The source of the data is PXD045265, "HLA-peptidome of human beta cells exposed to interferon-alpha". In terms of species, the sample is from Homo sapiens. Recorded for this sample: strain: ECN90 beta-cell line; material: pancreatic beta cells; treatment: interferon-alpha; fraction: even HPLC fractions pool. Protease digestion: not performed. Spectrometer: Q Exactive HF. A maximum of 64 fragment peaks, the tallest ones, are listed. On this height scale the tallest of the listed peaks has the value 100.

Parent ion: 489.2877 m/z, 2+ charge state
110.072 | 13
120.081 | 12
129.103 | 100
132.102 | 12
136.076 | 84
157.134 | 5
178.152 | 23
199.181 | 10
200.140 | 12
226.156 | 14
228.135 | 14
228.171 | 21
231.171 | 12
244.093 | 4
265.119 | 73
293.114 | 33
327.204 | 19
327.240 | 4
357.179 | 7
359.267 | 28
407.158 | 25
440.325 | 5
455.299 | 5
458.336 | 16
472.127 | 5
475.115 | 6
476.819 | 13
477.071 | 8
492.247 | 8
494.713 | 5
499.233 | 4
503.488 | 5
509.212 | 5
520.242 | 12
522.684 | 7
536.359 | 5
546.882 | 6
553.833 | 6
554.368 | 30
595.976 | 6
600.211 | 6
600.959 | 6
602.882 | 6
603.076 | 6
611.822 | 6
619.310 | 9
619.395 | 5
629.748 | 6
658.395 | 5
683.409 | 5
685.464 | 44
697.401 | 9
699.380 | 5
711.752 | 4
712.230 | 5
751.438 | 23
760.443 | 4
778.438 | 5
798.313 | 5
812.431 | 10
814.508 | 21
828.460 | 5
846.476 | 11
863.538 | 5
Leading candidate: YENIVKVI
Chance of being right: 99%
Runners-up: none in contention
Modified residues: none; Precursor error: +1.5 ppm; Matched intensity: 54%; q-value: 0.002; From protein: Dedicator of cytokinesis protein 1 (DOCK1, Q14185); Protein's organism: Homo sapiens
Annotated peaks:
110.072 | 13 "none"
120.081 | 12 "none"
129.103 | 100 "none"
132.102 | 12 "y1"
136.076 | 84 "immonium Y"
157.134 | 5 "none"
178.152 | 23 "none"
199.181 | 10 "none"
200.140 | 12 "NI-CO internal"
226.156 | 14 "none"
228.135 | 14 "NI internal"
228.171 | 21 "VK internal"
231.171 | 12 "y2"
244.093 | 4 "EN internal"
265.119 | 73 "a2"
293.114 | 33 "b2"
327.204 | 19 "NIV internal"
327.240 | 4 "VKV internal"
357.179 | 7 "ENI internal"
359.267 | 28 "y3"
407.158 | 25 "b3"
440.325 | 5 "y4-H2O"
455.299 | 5 "NIVK internal"
458.336 | 16 "y4"
472.127 | 5 "none"
475.115 | 6 "none"
476.819 | 13 "none"
477.071 | 8 "none"
492.247 | 8 "a4"
494.713 | 5 "none"
499.233 | 4 "none"
503.488 | 5 "none"
509.212 | 5 "none"
520.242 | 12 "b4"
522.684 | 7 "none"
536.359 | 5 "none"
546.882 | 6 "none"
553.833 | 6 "none"
554.368 | 30 "none"
595.976 | 6 "none"
600.211 | 6 "none"
600.959 | 6 "none"
602.882 | 6 "none"
603.076 | 6 "none"
611.822 | 6 "none"
619.310 | 9 "b5"
619.395 | 5 "none"
629.748 | 6 "none"
658.395 | 5 "none"
683.409 | 5 "none"
685.464 | 44 "y6"
697.401 | 9 "none"
699.380 | 5 "none"
711.752 | 4 "none"
712.230 | 5 "none"
751.438 | 23 "none"
760.443 | 4 "none"
778.438 | 5 "none"
798.313 | 5 "none"
812.431 | 10 "none"
814.508 | 21 "y7"
828.460 | 5 "b7-H2O"
846.476 | 11 "b7"
863.538 | 5 "none"